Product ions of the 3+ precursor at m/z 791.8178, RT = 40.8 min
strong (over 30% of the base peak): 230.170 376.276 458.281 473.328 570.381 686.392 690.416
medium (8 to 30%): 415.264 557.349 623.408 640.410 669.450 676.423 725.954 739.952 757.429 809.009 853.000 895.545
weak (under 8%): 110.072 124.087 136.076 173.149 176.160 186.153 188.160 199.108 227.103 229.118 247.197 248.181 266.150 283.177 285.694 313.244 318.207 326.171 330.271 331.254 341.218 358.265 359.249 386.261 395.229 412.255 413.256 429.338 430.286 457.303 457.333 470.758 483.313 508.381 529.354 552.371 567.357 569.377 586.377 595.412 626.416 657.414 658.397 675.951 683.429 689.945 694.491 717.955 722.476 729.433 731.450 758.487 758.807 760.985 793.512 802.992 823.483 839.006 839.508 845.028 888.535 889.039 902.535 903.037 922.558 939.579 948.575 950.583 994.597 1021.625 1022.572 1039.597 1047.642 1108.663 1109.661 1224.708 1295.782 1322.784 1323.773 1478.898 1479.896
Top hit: [TMT6plex]-K[Succinyl]VEAPPAK[TMT6plex]VPEVPPK[TMT6plex] (probable)
Modifications: a TMT 6/10/11-plex tag on the N-terminus, succinylation on K1, a TMT 6/10/11-plex tag on K8 and a TMT 6/10/11-plex tag on K15; Chemical formula: C102[13C]12H188N21[15N]3O29; Theoretical neutral mass: 2372.4288 Da; Explained intensity: 74%; Bond coverage: 11 of 14; Protein: Titin (Ttn, A2AT70); Protein positions: 3160-3174; Organism: Mus musculus; Neutral mass: 2372.432 Da
Annotated peaks: int PE-CO = 199.108, int PE = 227.103, int VE = 229.118, tag ion = 230.170, int APP = 266.150, y3(2+) = 285.694, int VPE = 326.171, y1-H2O = 358.265, y1-NH3 = 359.249, y1 = 376.276, int K[TMT6plex]V-CO = 429.338, a1 = 430.286, int K[TMT6plex]V = 457.333, b1 = 458.281, y2 = 473.328, a2 = 529.354, y3-H2O = 552.371, b2 = 557.349, y3 = 570.381, int PPAK[TMT6plex] = 623.408, a3 = 658.397, y4 = 669.450, int K[TMT6plex]VPE = 683.429, b3 = 686.392, b8(2+) = 690.416, int PPAK[TMT6plex]V = 722.476, a4 = 729.433, b9(2+) = 739.952, b4 = 757.429, y11(2+) = 809.009, b11(2+) = 853.000, y6 = 895.545, b12(2+) = 902.535, b12(2+) 13C = 903.037, b7 = 1022.572, b9 = 1478.898, b9 13C = 1479.896

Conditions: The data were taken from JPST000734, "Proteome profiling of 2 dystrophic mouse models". organism=Mus musculus. Recorded for this sample: strain: C57BL/6 background; material: tibialis anterior muscle; health: mixed: healthy and Duchenne muscular dystrophy models; time: 16 weeks of age; multiplexed genotypes: wild type, mdx, mdx52 (3 mice each); fraction: IEF fraction 69. Digestion was done with trypsin. How were the spectra acquired? On Q Exactive, using HCD.